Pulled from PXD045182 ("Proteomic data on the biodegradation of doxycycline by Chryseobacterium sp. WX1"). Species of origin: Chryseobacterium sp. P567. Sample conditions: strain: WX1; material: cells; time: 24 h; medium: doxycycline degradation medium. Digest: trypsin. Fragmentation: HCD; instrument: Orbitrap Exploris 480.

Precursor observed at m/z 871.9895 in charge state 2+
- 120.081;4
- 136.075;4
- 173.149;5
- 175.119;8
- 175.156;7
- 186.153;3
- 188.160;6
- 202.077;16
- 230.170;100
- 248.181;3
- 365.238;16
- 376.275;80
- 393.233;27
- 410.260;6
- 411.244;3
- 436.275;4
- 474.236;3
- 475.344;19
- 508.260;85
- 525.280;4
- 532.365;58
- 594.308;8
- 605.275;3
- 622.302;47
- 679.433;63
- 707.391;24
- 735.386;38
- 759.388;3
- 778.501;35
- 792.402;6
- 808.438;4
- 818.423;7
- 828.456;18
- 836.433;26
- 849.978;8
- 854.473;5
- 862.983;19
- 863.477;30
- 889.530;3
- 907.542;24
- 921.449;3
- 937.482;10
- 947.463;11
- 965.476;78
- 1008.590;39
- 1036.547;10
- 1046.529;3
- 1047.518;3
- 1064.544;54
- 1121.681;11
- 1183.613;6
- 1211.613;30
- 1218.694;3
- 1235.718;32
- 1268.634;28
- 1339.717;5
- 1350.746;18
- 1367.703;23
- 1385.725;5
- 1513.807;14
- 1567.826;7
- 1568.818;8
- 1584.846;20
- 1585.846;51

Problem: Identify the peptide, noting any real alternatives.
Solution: (tmt)-YDNLTEVFGVK(tmt) (firm, 99%)

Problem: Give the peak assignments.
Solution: tag ion at 230.170, b2 at 508.260, y1 at 376.275, b6 at 965.476, y4 at 679.433, y3 at 532.365, b7 at 1064.544, b3 at 622.302, y7 at 1008.590, b4 at 735.386, y5 at 778.501, y9 at 1235.718, prec-NH3 2+ at 863.477, b8 at 1211.613, b9 at 1268.634, b1 at 393.233, b5 at 836.433, y6 at 907.542, a4 at 707.391, b10 at 1367.703, prec-H2O 2+ at 862.983, y2 at 475.344, y10 at 1350.746, a1 at 365.238, b6-H2O at 947.463, y8 at 1121.681, a6 at 937.482, a7 at 1036.547, a3 at 594.308, b5-H2O at 818.423, a8 at 1183.613, a10 at 1339.717, imm. F at 120.081, a5 at 808.438, imm. Y at 136.075, y9-NH3 at 1218.694, b7-NH3 at 1047.518, y6-H2O at 889.530, b7-H2O at 1046.529, b3-NH3 at 605.275

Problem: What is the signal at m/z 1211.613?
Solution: Ion b8 is the peak at m/z 1211.613: the first 8 residues (YDNLTEVF), charge 1+.

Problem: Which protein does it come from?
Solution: Histidine--tRNA ligase (hisS, A0A0N0IVS0, Chryseobacterium indologenes), residues 321 to 331; it is shared, with other genes numbering 1.

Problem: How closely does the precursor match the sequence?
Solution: Since the calculated m/z is 871.9901, the error works out to -0.7 ppm.

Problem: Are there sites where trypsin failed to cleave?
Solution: No.